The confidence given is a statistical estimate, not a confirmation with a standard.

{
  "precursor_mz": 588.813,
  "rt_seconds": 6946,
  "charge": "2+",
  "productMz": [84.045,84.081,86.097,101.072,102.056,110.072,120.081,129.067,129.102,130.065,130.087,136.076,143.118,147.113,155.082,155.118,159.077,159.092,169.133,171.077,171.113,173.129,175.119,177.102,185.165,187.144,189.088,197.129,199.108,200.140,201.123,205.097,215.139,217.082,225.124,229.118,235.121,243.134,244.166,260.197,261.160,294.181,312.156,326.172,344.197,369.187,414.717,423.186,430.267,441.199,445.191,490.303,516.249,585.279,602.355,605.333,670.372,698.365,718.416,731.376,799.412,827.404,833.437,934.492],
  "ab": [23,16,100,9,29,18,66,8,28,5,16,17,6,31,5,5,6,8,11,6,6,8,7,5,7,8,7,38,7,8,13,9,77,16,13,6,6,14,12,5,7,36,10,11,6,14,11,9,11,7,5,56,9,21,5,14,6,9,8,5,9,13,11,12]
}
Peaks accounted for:
m/z 84.045: imm. E-H2O
m/z 84.081: imm. K-NH3
m/z 86.097: imm. L/I
m/z 102.056: a(1)
m/z 120.081: imm. F
m/z 129.102: y(1)-H2O
m/z 130.087: y(1)-NH3
m/z 147.113: y(1)
m/z 169.133: PV-CO internal
m/z 189.088: TD-CO internal
m/z 197.129: PV internal
m/z 201.123: DI-CO internal
m/z 215.139: a(2)
m/z 217.082: TD internal
m/z 225.124: b(2)-H2O
m/z 229.118: DI internal
m/z 243.134: b(2)
m/z 294.181: y(2)
m/z 312.156: DPV internal
m/z 326.172: b(3)-H2O
m/z 344.197: PVF internal
m/z 441.199: b(4)-H2O
m/z 445.191: TDID internal
m/z 490.303: y(4)
m/z 605.333: y(5)
m/z 718.416: y(6)
m/z 833.437: y(7)
m/z 934.492: y(8)
First choice: ELTDIDPVFK 99%
Modifications: none
Intensity explained: 69%
Source protein: Transthyretin-like family protein (ttr-45, Q2EEM8)
Taxon: Caenorhabditis elegans
Cleavage: one end was not made by the enzyme
Order not fixed by the main ion series: E1-L2, P7-V8

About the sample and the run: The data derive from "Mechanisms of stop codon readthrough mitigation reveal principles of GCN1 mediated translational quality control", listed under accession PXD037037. The study's record names Caenorhabditis elegans and Homo sapiens. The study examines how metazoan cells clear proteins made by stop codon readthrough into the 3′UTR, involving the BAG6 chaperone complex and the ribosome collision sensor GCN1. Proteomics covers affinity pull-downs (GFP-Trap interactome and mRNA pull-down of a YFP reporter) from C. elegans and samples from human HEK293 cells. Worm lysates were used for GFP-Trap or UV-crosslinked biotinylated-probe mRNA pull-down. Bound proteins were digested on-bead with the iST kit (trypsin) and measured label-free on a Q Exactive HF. Peptides were produced with trypsin as the protease. MS/MS on Q Exactive HF, fragmentation by HCD.